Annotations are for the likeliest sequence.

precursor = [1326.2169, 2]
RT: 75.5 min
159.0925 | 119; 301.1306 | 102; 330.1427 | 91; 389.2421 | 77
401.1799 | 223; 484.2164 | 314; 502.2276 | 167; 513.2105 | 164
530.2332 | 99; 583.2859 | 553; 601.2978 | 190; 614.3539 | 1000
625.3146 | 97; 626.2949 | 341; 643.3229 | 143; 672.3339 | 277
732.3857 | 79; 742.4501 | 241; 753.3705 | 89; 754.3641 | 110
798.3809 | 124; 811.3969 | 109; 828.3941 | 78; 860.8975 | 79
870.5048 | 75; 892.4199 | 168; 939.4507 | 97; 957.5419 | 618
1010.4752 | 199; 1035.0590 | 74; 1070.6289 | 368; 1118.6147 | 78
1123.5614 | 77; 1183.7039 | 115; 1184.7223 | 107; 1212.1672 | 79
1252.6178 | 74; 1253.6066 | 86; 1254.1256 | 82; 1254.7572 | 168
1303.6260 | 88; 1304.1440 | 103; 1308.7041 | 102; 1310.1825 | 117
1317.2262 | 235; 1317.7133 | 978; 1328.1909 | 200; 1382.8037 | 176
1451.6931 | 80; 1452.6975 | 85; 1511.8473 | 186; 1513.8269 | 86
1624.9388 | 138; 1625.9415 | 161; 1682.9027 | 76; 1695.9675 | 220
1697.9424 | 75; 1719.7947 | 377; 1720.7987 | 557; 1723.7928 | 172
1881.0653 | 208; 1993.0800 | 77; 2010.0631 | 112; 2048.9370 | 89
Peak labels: 389.2421: y3 +LEK, 614.3539: y5 +PQ, 742.4501: y6 +K, 870.5048: y7 +Q, 957.5419: y8 +S, 1070.6289: y9 +I, 1183.7039: y10 +I, 1254.7572: y11 +A, 1382.8037: y12 +Q, 1511.8473: y13 +E, 1624.9388: y14 +L, 1695.9675: y15 +A, 1881.0653: y17 +GQ, 1118.6147: y20(2+) +NLQ, 530.2332: b4, 643.3229: b5 +L, 828.3941: b7 +QG, 513.2105: b4-NH3, 625.3146: b5-H2O, 626.2949: b5-NH3, 753.3705: b6-H2O, 754.3641: b6-NH3, 939.4507: b8-NH3, 1010.4752: b9-NH3, 1123.5614: b10-NH3, 1252.6178: b11-NH3, 1451.6931: b13-NH3, 1317.2262: prec-H2O(2+), 1317.7133: prec-NH3(2+), 301.1306: int(WN), 159.0925: imm W, 1452.6975: b13-NH3 M+1, 1625.9415: y14 M+1
Best candidate: QTWNLQGQALEQAIISQKPQLEK, 99%
Formula: C117H191N33O37; Protein: Tyrosine-protein kinase SYK (SYK, P43405); Position in protein: 134-156; Species: Homo sapiens; Observed mass: 2650.419 Da; Residues whose order the peaks leave open: Q1-W3, P19-Q20, L21-K23

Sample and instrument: The sample comes from Homo sapiens. Experimental condition: extract: whole proteome; method: triplex SILAC (light/medium/heavy), basic reversed-phase fractionation, Q Exactive; silac mix: light DMSO, medium lenalidomide 1 uM, heavy lenalidomide 10 uM; fraction: 14. Digestion enzyme: trypsin. Fragmentation technique: HCD.